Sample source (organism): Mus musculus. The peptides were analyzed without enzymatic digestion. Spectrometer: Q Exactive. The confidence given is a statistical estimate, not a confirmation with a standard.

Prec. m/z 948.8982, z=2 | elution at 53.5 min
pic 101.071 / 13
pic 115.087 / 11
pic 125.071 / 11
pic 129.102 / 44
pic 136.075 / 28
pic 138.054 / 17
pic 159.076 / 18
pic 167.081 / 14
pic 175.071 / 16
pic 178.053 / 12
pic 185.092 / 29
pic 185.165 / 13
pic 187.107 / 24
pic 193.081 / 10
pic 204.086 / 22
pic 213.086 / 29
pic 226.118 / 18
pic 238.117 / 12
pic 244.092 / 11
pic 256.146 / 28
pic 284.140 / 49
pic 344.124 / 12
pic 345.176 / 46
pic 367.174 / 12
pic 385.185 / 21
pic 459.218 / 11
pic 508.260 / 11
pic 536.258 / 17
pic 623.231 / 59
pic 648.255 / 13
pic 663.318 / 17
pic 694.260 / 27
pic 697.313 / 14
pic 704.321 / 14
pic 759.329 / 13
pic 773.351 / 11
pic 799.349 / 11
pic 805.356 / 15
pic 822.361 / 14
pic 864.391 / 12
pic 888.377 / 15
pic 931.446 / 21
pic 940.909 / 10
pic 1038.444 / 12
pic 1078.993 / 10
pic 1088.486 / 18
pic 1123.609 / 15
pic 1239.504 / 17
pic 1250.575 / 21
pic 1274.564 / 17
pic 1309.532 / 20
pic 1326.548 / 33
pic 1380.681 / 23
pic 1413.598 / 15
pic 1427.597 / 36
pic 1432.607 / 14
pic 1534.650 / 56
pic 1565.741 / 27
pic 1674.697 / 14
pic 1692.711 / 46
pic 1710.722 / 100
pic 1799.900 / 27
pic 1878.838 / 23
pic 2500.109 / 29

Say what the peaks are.
193.081 → y2 +SS
623.231 → y6
694.260 → y7 +A
822.361 → y8 +K
1038.444 → y10 +SE
1239.504 → y12 +NS
1326.548 → y13 +S
1427.597 → y14 +T
1710.722 → y16 +PW
1274.564 → b12
175.071 → y2-H2O
1309.532 → y13-NH3
1692.711 → y16-H2O
159.076 → a2
344.124 → internal PDM
345.176 → internal SEK
367.174 → internal PWT-H2O
385.185 → internal PWT

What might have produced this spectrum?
{"DAPWTSNSSEKAPDMSSS": "99%"}

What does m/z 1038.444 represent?
m/z 1038.444 is labelled y10, which refers to the last 10 residues (SEKAPDMSSS), charge 1+.